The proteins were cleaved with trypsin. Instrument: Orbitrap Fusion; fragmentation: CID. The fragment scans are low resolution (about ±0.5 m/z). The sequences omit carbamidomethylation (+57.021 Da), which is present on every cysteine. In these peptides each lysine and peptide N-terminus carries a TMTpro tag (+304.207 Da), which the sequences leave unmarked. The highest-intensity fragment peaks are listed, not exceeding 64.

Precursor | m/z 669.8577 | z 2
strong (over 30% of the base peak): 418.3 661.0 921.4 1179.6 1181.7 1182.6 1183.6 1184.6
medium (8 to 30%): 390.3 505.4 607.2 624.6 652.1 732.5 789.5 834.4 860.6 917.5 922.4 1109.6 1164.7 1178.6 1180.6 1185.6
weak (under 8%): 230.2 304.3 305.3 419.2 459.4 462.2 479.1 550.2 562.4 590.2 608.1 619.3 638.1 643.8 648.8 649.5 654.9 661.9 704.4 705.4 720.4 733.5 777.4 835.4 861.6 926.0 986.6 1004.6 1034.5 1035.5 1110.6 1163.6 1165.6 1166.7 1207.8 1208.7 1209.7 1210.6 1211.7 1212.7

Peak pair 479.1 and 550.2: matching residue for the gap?
The step is 71.1; alanine (A) has residue mass 71.0 and matches it.

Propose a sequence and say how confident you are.
LSGGLGAGSCR
Reliability: 99%
Could also be: none close

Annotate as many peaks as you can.
mz,ion
304.3,y(6)^2
390.3,a(1)
418.3,b(1)
419.2,b(1)+i
462.2,y(4)-NH3
479.1,y(4)
505.4,b(2)
550.2,y(5)
562.4,b(3)
590.2,y(6)-NH3
607.2,y(6)
608.1,y(6)+i
619.3,b(4)
661.0,precursor-H2O^2
704.4,a(5)
720.4,y(7)
732.5,b(5)
733.5,b(5)+i
777.4,y(8)
789.5,b(6)
834.4,y(9)
835.4,y(9)+i
860.6,b(7)
861.6,b(7)+i
917.5,b(8)
921.4,y(10)
922.4,y(10)+i
986.6,b(9)-H2O
1004.6,b(9)
1164.7,b(10)
1165.6,b(10)+i

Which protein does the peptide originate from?
Keratin, type I cytoskeletal 17 (KRT17, Q04695), residues 31 to 41.